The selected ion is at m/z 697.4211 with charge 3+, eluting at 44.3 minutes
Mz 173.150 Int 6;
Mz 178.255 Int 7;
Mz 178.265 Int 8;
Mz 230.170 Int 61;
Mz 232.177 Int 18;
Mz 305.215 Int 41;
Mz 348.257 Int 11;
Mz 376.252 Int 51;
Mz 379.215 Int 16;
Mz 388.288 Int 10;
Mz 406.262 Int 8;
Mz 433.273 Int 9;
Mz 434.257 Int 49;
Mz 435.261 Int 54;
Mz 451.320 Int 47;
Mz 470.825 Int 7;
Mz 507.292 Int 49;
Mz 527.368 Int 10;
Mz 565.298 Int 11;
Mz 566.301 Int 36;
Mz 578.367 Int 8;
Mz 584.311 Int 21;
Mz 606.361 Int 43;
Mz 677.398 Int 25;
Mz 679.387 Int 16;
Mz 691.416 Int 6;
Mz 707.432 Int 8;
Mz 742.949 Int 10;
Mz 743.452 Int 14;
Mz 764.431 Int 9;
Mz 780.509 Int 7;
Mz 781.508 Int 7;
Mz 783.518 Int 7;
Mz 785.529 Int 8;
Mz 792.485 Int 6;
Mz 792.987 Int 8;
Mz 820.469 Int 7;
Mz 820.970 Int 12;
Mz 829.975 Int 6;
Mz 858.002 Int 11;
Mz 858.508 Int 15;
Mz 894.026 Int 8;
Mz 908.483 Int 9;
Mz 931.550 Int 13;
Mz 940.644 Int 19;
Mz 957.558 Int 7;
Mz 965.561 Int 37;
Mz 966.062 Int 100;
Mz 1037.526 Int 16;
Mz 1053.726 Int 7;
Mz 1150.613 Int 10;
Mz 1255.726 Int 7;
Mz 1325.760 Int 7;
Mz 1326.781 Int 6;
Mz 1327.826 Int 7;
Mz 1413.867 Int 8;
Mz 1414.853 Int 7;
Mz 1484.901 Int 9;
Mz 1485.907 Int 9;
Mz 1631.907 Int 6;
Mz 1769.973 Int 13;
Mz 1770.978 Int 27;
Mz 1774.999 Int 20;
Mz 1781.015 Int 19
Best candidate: [TMTpro]-AMVASGSELGK[TMTpro]K[TMTpro]
Certainty: 99%
Other possibilities: none
Elemental formula: C73[13C]21H163N17[15N]6O26S
Calculated monoisotopic mass: 2089.2387 Da
Mass error: +1.3 ppm
Matched intensity: 43%
Cleavages seen: 9 of 11
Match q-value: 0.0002
Protein: Adenylate kinase 2, mitochondrial (Ak2, Q9WTP6)
Protein positions: 52-63
Organism: Mus musculus
Measured neutral mass: 2089.241 Da
Order not shown by the fragments: G6-S7, G10-K11
Peak annotations: 305.215 intact tag, 348.257 a1+, 376.252 b1+, 451.320 y1+, 470.825 y3++, 507.292 b2+, 527.368 y4++, 578.367 a3+, 606.361 b3+, 677.398 b4+, 691.416 p-H2O+++, 707.432 y8++, 742.949 y9++, 743.452 y9++ isotope, 764.431 b5+, 792.485 y10++, 792.987 y10++ isotope, 820.469 b11++, 820.970 b11++ isotope, 858.002 y11++, 858.508 y11++ isotope, 908.483 b7+, 940.644 y3+, 1037.526 b8+, 1053.726 y4+, 1150.613 b9+, 1413.867 y8+, 1484.901 y9+, 1485.907 y9+ isotope

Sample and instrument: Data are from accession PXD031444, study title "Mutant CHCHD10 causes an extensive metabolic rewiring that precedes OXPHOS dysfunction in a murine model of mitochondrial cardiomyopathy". The sample derives from Mus musculus. Sample conditions: material: heart. Peptides were generated by digestion with trypsin. Recorded with HCD fragmentation (instrument: Orbitrap Fusion Lumos).